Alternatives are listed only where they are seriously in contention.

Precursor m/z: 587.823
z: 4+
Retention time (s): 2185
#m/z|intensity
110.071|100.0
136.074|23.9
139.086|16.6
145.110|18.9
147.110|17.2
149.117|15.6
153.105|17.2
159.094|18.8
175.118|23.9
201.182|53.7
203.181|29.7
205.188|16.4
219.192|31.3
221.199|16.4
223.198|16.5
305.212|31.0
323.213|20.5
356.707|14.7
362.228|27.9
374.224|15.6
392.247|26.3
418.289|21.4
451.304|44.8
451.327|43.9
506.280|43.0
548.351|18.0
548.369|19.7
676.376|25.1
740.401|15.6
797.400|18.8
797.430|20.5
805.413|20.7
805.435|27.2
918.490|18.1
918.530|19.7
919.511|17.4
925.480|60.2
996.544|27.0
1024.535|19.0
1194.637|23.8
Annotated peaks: 110.071 Imm-H, 925.480 b8+, 506.280 b3+, 305.212 tag ion, 996.544 a9+, 392.247 b1+, 676.376 y6+, 175.118 y1+, 1194.637 b11+, 805.413 y7+, 797.430 b6+, 1024.535 b9+, 918.490 y8+, 740.401 b5+
ID: (itraq8)-SGGPHGAGVLGVHLEGPFISR, probability 99%
Modifications: an iTRAQ 8-plex tag on the N-terminus
Bond coverage: 11 of 20
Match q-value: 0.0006
Protein: N-acetylglucosamine-6-phosphate deacetylase (GTPBP3, A0ABI7WKQ7)
Residues: 300-320
Taxon: Felis catus
Observed mass: 2347.263 Da

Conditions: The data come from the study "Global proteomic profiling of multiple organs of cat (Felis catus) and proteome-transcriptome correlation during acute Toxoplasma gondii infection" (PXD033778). Sample organism: Felis catus. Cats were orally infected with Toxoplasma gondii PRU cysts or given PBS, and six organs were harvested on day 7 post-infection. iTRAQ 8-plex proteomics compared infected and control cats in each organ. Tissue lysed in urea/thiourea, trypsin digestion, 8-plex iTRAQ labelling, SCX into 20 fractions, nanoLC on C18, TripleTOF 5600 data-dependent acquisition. Conditions of this sample: time: 7 days post-infection. Enzymatic digestion was performed using trypsin. The mass spectrometer was TripleTOF 5600.